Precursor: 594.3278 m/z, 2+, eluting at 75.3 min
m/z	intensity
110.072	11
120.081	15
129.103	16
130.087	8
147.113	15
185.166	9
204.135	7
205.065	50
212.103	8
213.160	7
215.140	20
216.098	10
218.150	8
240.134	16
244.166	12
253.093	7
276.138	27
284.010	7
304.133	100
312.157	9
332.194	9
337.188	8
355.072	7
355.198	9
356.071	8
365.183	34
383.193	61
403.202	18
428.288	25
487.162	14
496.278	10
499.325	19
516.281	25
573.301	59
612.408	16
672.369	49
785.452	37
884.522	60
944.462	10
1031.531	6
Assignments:
y1 +K: 147.113
y2 +G: 204.135
y4 +GA: 332.194
y7 +GPS: 573.301
y9 +IV: 785.452
y10 +V: 884.522
b2 +M(+15.99)G: 205.065
b3 +V: 304.133
b4 +V: 403.202
b5 +I: 516.281
y1-H2O: 129.103
y1-NH3: 130.087
b3-CH4SO: 240.134
a3: 276.138
internal VI-CO: 185.166
internal VI: 213.160
internal SGA: 216.098
Peptide call: M(+15.99)GVVIVGPSGAGK (0.99)
Elemental formula: C51H90N14O16S
Theoretical neutral mass: 1186.6380 Da
Error: +2.6 ppm
Intensity explained: 56%
Bond coverage: 8 of 12
Source protein: Cytoplasmic dynein 2 heavy chain 1 (DYNC2H1, Q8NCM8)
Species: Homo sapiens
Neutral mass: 1186.641 Da
Residues the ladder does not order: M1-G2, G7-S9, G10-A11

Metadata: The sample was obtained from Homo sapiens. The sample: strain: HEK293T; material: cells; method: Q Exactive, data-dependent MS/MS. The protease here was trypsin. Fragment ions were generated by HCD.